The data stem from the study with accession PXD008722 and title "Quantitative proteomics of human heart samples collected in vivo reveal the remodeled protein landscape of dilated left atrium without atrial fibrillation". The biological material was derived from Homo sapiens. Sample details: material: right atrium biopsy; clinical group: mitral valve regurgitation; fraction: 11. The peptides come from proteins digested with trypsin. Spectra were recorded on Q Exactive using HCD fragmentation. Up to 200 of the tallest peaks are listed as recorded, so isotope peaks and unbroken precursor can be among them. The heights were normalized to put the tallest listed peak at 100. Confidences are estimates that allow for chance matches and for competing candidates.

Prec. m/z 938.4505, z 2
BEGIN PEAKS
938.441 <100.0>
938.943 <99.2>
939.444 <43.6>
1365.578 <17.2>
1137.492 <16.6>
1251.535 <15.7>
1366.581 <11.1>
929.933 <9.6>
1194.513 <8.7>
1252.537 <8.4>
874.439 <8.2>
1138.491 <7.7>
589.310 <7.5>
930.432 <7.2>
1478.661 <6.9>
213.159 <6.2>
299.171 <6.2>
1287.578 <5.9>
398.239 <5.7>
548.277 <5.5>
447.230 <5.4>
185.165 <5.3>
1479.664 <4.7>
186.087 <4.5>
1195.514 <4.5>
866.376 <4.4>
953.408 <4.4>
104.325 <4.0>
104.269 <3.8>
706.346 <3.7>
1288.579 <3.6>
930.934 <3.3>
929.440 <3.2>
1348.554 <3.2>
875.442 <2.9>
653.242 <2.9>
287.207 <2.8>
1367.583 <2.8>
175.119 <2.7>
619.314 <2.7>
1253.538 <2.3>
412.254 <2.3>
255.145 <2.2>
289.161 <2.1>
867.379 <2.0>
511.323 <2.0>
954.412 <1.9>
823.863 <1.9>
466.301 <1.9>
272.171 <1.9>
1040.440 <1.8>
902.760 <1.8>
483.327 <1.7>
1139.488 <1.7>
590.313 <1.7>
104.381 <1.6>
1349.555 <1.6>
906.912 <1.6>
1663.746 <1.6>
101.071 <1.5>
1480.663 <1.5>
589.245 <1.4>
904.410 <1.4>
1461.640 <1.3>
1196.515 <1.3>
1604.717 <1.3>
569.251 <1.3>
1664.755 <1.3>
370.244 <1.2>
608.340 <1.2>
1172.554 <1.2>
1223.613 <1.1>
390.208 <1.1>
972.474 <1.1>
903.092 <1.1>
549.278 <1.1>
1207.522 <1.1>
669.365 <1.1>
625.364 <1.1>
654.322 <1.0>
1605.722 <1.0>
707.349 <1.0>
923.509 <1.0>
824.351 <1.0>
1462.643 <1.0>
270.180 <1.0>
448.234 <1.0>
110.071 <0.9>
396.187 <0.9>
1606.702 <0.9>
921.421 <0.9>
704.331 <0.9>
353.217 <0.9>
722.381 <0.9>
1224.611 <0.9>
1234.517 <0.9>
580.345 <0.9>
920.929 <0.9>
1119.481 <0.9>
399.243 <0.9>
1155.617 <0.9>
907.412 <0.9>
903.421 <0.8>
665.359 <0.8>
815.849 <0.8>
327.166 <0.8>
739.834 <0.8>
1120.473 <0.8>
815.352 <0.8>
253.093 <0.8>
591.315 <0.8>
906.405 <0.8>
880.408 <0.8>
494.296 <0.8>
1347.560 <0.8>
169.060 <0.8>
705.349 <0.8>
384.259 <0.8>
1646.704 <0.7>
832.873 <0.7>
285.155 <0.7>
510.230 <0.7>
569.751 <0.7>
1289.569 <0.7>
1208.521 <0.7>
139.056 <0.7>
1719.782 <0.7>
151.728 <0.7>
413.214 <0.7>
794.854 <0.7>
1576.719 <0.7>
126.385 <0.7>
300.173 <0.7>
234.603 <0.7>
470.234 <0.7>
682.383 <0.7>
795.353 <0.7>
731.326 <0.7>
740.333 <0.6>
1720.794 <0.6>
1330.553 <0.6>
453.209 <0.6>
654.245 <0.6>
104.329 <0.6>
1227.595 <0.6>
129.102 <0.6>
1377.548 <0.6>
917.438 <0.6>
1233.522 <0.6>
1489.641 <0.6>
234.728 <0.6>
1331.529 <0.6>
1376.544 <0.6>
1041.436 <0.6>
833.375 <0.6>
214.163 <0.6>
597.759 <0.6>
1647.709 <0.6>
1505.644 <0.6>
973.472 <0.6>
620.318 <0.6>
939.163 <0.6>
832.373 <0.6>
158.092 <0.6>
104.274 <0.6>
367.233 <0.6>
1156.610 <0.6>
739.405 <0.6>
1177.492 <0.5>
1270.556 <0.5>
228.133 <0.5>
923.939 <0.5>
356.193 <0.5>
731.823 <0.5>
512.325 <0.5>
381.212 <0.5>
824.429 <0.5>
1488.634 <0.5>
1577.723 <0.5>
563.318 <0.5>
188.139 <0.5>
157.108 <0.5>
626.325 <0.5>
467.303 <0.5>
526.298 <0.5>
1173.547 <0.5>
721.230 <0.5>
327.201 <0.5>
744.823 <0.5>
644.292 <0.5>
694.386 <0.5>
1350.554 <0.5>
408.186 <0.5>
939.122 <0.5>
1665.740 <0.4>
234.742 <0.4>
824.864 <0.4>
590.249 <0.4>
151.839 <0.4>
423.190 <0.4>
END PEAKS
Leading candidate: RLAAQESSEAEDMSVPR
Probability: 98%
Monoisotopic mass: 1874.8792 Da; Mass error: +3.8 ppm; Backbone bonds with an ion: 9 of 16; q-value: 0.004; Organism: Homo sapiens; Order not shown by the fragments: A3-E6, S7-E9, A10-E11, M13-S14
Interpreted peaks: 101.07 Q immonium | 157.11 y1-H2O | 158.09 y1-NH3 | 175.12 y1 | 255.15 y2-NH3 | 272.17 y2 | 413.21 b8-H2O++ | 589.31 y5 | 590.31 y5 isotope | 591.32 y5 2nd isotope | 644.29 b12++ | 669.37 b6 | 704.33 y6 | 744.82 b14-NH3++ | 794.85 y15-H2O++ | 795.35 y15-H2O++ isotope | 904.41 y8 | 929.44 p-H2O++ | 929.93 p-NH3++ | 930.43 p-NH3++ isotope | 930.93 p-NH3++ 2nd isotope | 938.44 p++ | 938.94 p++ isotope | 939.44 p++ 2nd isotope | 972.47 b9 | 973.47 b9 isotope | 1172.55 b11 | 1207.52 y11 | 1208.52 y11 isotope | 1270.56 b12-NH3 | 1287.58 b12 | 1288.58 b12 isotope | 1488.63 b14-NH3 | 1489.64 b14-NH3 isotope | 1505.64 b14 | 1576.72 a15 | 1577.72 a15 isotope | 1604.72 b15 | 1605.72 b15 isotope | 1606.70 y15 | 1719.78 y16 | 1720.79 y16 isotope